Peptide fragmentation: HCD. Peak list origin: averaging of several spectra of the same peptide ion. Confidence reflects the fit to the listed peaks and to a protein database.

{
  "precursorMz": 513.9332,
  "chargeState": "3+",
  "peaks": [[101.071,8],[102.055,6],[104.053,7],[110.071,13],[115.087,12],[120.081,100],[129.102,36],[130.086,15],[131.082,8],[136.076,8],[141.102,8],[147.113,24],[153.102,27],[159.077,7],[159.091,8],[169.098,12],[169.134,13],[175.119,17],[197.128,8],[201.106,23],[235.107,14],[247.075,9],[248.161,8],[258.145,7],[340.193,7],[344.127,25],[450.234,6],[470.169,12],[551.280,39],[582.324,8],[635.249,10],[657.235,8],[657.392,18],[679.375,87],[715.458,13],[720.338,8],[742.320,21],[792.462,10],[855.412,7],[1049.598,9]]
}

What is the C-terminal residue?
K, lysine.

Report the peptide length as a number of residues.
14 residues long.

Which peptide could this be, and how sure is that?
PMDFSGIIPALQTK with a sodium ion in place of a proton (+21.982 Da); the site is not settled (99%)

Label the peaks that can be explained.
101.071 Q immonium
104.053 M immonium
120.081 F immonium
169.098 y1
201.106 a2
235.107 FS internal
247.075 MD internal
258.145 SGI internal
340.193 y6(2+)
344.127 b3
582.324 y5
635.249 b6
679.375 y6
792.462 y7
1049.598 y10

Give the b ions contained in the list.
b3 and b6.

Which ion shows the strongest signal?
m/z 120.081 is identified as F immonium, representing the immonium ion of phenylalanine.

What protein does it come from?
Glutamine-binding periplasmic protein (glnH, P0AEQ3), residues 69 to 82.

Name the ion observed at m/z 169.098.
m/z 169.098 is labelled y1, which refers to the last residue (K), charge 1+.